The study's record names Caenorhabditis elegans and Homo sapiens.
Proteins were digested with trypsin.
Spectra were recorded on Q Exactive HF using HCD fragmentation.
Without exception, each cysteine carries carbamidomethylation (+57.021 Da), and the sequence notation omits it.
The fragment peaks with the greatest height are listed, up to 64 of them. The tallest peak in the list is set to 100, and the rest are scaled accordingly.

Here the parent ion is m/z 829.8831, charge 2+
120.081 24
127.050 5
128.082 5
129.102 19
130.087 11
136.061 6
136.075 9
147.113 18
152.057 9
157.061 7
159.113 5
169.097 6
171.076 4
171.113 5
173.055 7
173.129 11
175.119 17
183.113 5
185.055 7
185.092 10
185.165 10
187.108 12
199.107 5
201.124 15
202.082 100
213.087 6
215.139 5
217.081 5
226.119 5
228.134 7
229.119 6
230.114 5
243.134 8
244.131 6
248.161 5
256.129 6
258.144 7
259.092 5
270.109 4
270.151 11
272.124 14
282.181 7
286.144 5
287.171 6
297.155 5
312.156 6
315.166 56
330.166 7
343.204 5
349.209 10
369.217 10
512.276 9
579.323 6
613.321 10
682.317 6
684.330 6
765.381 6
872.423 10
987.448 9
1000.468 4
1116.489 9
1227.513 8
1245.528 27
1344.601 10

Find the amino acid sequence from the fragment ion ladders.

The precursor, m/z 829.8831 with charge state 2+, has neutral mass 1657.752 Da.

y ions, from the C-terminus, starting at water plus a proton (19.018):
y1 147.113: +128.095 = K
y2 248.161: +101.048 = T
y3 349.209: +101.048 = T
y4 512.276: +163.067 = Y
y5 613.321: +101.045 = T
y7 872.423: +259.102 = a gap, perhaps C(+57.02) + V, or M + Q
y8 987.448: +115.025 = D
y9 1116.489: +129.041 = E
y10 1245.528: +129.039 = E
y11 1344.601: +99.073 = V
The gap from the last y ion to the whole peptide (MH+) is 314.16, which corresponds to a gap, perhaps K + W

Start at 1.007 (a proton) and follow the b series from the N-terminus:
b2 202.082: +201.075 = a gap, perhaps N + S
b3 315.166: +113.084 = L/I

Partial sequence: (201.075 Da)LVEED(259.102 Da)TYTTK. L is written for L/I.

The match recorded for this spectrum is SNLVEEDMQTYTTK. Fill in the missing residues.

201.075 = SN (calculated 201.075)
259.102 = MQ (calculated 259.099)
Total: 1657.751 Da calculated, 1657.752 Da from the precursor.

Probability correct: 99%
Annotated peaks: 202.082 -> b2; 315.166 -> b3; 1245.528 -> y10; 129.102 -> y1-H2O; 147.113 -> y1; 201.124 -> VE-CO internal; 130.087 -> y1-NH3; 1344.601 -> y11; 349.209 -> y3; 613.321 -> y5; 872.423 -> y7; 1116.489 -> y9; 987.448 -> y8; 136.075 -> Imm-Y; 512.276 -> y4; 1227.513 -> y10-H2O; 185.055 -> b2-NH3; 228.134 -> NL internal; 287.171 -> a3; 229.119 -> VE internal; 259.092 -> EE internal; 230.114 -> QT internal; 297.155 -> b3-H2O; 248.161 -> y2